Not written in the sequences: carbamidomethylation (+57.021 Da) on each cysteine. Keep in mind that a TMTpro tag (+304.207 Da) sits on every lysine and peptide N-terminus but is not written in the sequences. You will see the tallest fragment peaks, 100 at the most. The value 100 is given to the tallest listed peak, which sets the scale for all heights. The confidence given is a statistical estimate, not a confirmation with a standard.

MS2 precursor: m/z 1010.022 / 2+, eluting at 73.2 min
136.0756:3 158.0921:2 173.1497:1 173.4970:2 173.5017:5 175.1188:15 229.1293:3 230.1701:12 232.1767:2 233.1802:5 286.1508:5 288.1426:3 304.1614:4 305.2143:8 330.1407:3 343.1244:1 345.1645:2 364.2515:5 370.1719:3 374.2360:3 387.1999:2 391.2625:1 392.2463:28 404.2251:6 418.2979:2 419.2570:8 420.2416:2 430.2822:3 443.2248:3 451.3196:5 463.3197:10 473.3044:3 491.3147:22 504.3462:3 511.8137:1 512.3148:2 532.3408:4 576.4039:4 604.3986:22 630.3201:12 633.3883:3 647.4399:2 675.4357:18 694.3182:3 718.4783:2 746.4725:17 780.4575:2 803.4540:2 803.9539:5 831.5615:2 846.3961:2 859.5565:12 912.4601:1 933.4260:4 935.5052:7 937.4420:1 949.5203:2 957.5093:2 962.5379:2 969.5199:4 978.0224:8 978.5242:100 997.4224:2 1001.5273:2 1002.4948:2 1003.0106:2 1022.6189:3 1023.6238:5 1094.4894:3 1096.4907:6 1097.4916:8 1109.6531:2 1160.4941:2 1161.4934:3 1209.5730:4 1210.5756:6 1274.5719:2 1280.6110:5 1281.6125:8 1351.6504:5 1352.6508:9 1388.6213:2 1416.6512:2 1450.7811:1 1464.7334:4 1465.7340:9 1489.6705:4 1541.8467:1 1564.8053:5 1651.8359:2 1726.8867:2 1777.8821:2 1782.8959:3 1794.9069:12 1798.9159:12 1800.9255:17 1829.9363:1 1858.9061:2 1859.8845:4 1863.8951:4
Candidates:
#1 SVLAALYSSEGSVM[Oxidation]ER - 0.99
Modifications: oxidation on M14; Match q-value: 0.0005; Observed mass: 2018.029 Da
What each peak is: y1 +R (175.1188) | y2 +E (304.1614) | y6 (694.3182) | y9 +SSE (997.4224) | y10 +Y (1160.4941) | b1 +S (392.2463) | b2 +V (491.3147) | b3 +L (604.3986) | b4 +A (675.4357) | b5 +A (746.4725) | b6 +L (859.5565) | b7 +Y (1022.6189) | b8 +S (1109.6531) | y1-NH3 (158.0921) | y2-H2O (286.1508) | y3-CH4SO (387.1999) | y6-CH4SO (630.3201) | y8-CH4SO (846.3961) | y9-CH4SO (933.4260) | y10-CH4SO (1096.4907) | y11-CH4SO (1209.5730) | y12-CH4SO (1280.6110) | y13-CH4SO (1351.6504) | y14-CH4SO (1464.7334) | b2-H2O (473.3044) | a1 (364.2515) | a2 (463.3197) | a3 (576.4039) | a4 (647.4399) | a5 (718.4783) | a6 (831.5615) | precursor-CH4SO²⁺ (978.0224) | Y immonium (136.0756) | tag ion (305.2143)

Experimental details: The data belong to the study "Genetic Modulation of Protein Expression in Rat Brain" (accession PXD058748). The origin of the sample is Rattus norvegicus. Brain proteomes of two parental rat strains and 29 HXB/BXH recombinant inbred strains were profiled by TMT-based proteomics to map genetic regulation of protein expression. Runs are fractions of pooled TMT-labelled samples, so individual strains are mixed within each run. The sample: material: whole brain. Proteolysis: trypsin. MS/MS on Orbitrap Fusion, fragmentation by HCD.